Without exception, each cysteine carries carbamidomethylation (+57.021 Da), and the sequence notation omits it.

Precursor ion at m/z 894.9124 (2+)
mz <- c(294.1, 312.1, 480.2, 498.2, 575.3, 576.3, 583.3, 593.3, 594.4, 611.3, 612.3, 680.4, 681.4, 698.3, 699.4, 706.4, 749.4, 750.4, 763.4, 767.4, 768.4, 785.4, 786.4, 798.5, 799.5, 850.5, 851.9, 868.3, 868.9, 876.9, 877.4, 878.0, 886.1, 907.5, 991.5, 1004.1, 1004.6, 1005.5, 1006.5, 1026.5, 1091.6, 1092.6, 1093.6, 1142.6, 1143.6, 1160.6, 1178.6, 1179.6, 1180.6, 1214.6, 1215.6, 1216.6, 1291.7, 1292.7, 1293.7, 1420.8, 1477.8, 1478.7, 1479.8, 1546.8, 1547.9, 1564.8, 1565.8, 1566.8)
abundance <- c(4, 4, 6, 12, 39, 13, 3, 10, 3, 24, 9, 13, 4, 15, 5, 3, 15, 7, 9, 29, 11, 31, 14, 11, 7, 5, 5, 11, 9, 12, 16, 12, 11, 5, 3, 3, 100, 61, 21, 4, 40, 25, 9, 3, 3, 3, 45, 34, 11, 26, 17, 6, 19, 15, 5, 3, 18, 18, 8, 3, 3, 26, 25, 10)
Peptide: SHSGELSSPGSGMPTTTR
Conf.: high
Mods: none | Bond coverage: 12 of 17 | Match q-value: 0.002 | Measured neutral mass: 1787.810 Da | Order taken from the database: S1-H2, P14-R18
Peak labels:
| m/z | ion |
|---|---|
| 575.3 | y5 |
| 706.4 | y6 |
| 763.4 | y7 |
| 850.5 | y8 |
| 907.5 | y9 |
| 1004.6 | y10 |
| 1091.6 | y11 |
| 1178.6 | y12 |
| 1291.7 | y13 |
| 1420.8 | y14 |
| 1477.8 | y15 |
| 1564.8 | y16 |
| 312.1 | b3 |
| 498.2 | b5 |
| 611.3 | b6 |
| 698.3 | b7 |
| 785.4 | b8 |
| 1026.5 | b11 |
| 1214.6 | b13 |
| 1160.6 | y12-H2O |
| 1546.8 | y16-H2O |
| 294.1 | b3-H2O |
| 480.2 | b5-H2O |
| 593.3 | b6-H2O |
| 680.4 | b7-H2O |
| 767.4 | b8-H2O |
| 583.3 | a6 |
| 886.1 | precursor-H2O++ |
| 576.3 | y5 M+1 |
| 594.4 | b6-H2O M+1 |
| 612.3 | b6 M+1 |
| 699.4 | b7 M+1 |
| 768.4 | b8-H2O M+1 |
| 786.4 | b8 M+1 |
| 1005.5 | y10 M+1 |
| 1092.6 | y11 M+1 |
| 1179.6 | y12 M+1 |
| 1215.6 | b13 M+1 |
| 1292.7 | y13 M+1 |
| 1478.7 | y15 M+1 |
| 1547.9 | y16-H2O M+1 |
| 1565.8 | y16 M+1 |

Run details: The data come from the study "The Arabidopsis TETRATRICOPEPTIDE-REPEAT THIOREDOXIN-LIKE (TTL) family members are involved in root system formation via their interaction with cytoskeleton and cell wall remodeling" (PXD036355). The biological material was derived from Arabidopsis thaliana. Experimental condition: material: seedlings (2-week-old); extract: anti-GFP immunoprecipitate. Proteins were digested with trypsin. Note that the instrument was Orbitrap Fusion. Fragment m/z values are accurate only to about 0.5.